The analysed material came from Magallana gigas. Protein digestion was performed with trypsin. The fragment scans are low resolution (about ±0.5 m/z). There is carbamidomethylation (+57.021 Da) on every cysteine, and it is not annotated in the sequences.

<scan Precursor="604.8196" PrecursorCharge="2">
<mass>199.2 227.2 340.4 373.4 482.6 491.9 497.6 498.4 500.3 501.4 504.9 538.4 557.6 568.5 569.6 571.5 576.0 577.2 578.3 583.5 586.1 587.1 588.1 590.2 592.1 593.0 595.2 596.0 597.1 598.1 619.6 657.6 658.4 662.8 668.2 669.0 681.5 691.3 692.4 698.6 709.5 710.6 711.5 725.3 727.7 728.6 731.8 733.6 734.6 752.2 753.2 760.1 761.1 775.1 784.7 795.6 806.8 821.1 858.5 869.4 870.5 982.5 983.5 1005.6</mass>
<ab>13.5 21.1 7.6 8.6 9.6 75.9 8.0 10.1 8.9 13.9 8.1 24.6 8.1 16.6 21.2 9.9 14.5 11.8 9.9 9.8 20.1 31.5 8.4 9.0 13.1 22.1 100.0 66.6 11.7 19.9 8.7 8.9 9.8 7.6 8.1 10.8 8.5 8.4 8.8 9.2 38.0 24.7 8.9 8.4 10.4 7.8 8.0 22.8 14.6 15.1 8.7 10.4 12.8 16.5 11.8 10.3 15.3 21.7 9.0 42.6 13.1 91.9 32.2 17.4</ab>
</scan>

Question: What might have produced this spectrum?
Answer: IILCGEYGVGK
Reliability: confident, 98%

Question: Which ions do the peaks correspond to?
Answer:
| m/z | ion |
|---|---|
| 709.5 | y7 |
| 869.4 | y8 |
| 982.5 | y9 |
| 491.9 | y9²⁺ |
| 227.2 | b2 |
| 340.4 | b3 |
| 500.3 | b4 |
| 1005.6 | b9 |
| 691.3 | y7-H2O |
| 199.2 | a2 |
| 658.4 | a6 |
| 870.5 | y8 iso1 |
| 983.5 | y9 iso1 |

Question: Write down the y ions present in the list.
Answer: y7, y8 and y9.